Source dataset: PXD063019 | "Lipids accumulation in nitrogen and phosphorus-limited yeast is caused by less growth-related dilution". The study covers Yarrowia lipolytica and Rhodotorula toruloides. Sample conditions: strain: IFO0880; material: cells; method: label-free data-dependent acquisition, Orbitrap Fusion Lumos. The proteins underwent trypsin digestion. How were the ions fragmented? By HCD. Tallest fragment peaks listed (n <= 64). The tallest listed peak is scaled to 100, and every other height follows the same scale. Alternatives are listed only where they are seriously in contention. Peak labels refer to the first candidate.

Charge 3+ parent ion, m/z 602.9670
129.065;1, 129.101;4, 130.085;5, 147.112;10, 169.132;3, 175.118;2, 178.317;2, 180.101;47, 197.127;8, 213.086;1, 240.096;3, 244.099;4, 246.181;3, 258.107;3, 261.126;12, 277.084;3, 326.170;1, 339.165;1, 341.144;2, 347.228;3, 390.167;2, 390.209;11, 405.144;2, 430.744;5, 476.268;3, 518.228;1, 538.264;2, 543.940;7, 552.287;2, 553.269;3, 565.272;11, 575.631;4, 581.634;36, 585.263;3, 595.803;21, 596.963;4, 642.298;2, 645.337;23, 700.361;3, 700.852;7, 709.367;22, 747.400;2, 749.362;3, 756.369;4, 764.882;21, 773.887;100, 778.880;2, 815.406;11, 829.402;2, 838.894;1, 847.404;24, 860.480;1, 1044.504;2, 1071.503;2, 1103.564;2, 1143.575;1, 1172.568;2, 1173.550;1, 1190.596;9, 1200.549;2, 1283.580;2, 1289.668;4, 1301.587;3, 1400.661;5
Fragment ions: [(147.112, "y1 +K"), (246.181, "y2 +V"), (347.228, "y3 +T"), (476.268, "y4 +E"), (747.400, "y6 +RD"), (860.480, "y7 +I"), (430.744, "y7^2+"), (1103.564, "y9 +NE"), (552.287, "y9^2+"), (1190.596, "y10 +S"), (595.803, "y10^2+"), (1289.668, "y11 +V"), (645.337, "y11^2+"), (709.367, "y12^2+ +Q"), (773.887, "y13^2+ +E"), (847.404, "y14^2+ +M(+15.99)"), (565.272, "y14^3+"), (261.126, "b2 +LM(+15.99)"), (390.167, "b3 +E"), (518.228, "b4 +Q"), (129.101, "y1-H2O"), (130.085, "y1-NH3"), (700.361, "y12-H2O^2+"), (700.852, "y12-NH3^2+"), (764.882, "y13-H2O^2+"), (815.406, "y14-CH4SO^2+"), (838.894, "y14-NH3^2+"), (197.127, "b2-CH4SO"), (326.170, "b3-CH4SO"), (581.634, "precursor-CH4SO^3+"), (596.963, "precursor-H2O^3+"), (240.096, "internal-EQ-H2O"), (258.107, "internal-EQ"), (277.084, "internal-M(+15.99)E"), (405.144, "internal-M(+15.99)EQ")]
Interpretation: LM(+15.99)EQVSNEIRDETVK
How sure: 0.99
Modified residues: oxidation on M2
Elemental formula: C74H127N21O29S
Calculated mass: 1805.8829 Da
Error: -2.1 ppm
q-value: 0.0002
Precursor neutral mass: 1805.879 Da